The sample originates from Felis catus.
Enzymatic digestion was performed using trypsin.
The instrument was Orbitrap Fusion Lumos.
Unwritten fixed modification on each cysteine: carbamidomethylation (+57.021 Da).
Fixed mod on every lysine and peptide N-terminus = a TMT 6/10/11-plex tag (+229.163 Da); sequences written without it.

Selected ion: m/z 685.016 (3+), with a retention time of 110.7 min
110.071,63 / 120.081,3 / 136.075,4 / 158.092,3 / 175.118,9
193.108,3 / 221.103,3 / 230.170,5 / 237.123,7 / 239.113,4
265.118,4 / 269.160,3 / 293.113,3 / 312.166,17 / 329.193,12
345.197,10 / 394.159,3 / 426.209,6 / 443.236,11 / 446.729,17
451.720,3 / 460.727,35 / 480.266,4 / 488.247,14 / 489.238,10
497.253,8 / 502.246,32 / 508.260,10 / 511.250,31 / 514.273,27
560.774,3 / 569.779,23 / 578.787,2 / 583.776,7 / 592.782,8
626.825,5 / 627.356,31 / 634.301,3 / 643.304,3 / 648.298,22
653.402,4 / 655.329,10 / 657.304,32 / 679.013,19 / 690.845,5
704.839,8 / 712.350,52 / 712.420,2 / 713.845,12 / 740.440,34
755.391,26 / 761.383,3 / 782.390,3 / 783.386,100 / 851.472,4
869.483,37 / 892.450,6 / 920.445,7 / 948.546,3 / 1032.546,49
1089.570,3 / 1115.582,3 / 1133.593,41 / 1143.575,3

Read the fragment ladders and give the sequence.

For precursor m/z 685.016 and charge 3+: neutral mass 2052.026 Da.

y-ion ladder, read starting at the C-terminus, from H2O plus a proton (19.018):
y1 175.118: +156.100 = R
y3 329.193: +154.075 = tentatively G + P, order unknown
y4 443.236: +114.043 = N
y5 514.273: +71.037 = A
y6 627.356: +113.083 = L/I
y7 740.440: +113.084 = L/I
y8 869.483: +129.043 = E
y9 1032.546: +163.063 = Y
y10 1133.593: +101.047 = T
From the last y ion to the intact peptide (MH+): 919.44 = a gap (residues unknown)

b series read N-terminus first; origin at a proton (1.007):
b1 345.197: +344.190 = D with the terminal +229.16
b2 508.260: +163.063 = Y
b3 655.329: +147.069 = F
b4 712.350: +57.021 = G
b5 783.386: +71.036 = A
b6 920.445: +137.059 = H

From these steps alone: DYFGAHTYELLAN[gap 154.075]R. I and L are not distinguished.

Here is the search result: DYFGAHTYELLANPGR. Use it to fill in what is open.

154.075 = PG (calculated 154.074)
The peptide's calculated mass is 2052.027 Da.

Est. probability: 99%
Fragment matches: 110.071 [imm. H]; 120.081 [imm. F]; 136.075 [imm. Y]; 158.092 [y1-17]; 175.118 [y1]; 221.103 [int(HT-18)]; 230.170 [intact tag]; 237.123 [int(TY-28)]; 239.113 [int(HT)]; 265.118 [int(TY)]; 293.113 [int(YE)]; 312.166 [y3-17]; 329.193 [y3]; 345.197 [b1]; 394.159 [int(TYE)]; 426.209 [y4-17]; 443.236 [y4]; 451.720 [b6-18^2]; 460.727 [b6^2]; 480.266 [a2]; 502.246 [b7-18^2]; 508.260 [b2]; 511.250 [b7^2]; 514.273 [y5]; 583.776 [b8-18^2]; 592.782 [b8^2]; 626.825 [y11-18^2]; 627.356 [y6]; 648.298 [b9-18^2]; 655.329 [b3]; 657.304 [b9^2]; 679.013 [prec-18^3]; 704.839 [b10-18^2]; 712.350 [b4]; 713.845 [b10^2]; 740.440 [y7]; 755.391 [a5]; 761.383 [b11-18^2]; 783.386 [b5]; 851.472 [y8-18]; 869.483 [y8]; 892.450 [a6]; 920.445 [b6]; 1032.546 [y9]; 1115.582 [y10-18]; 1133.593 [y10]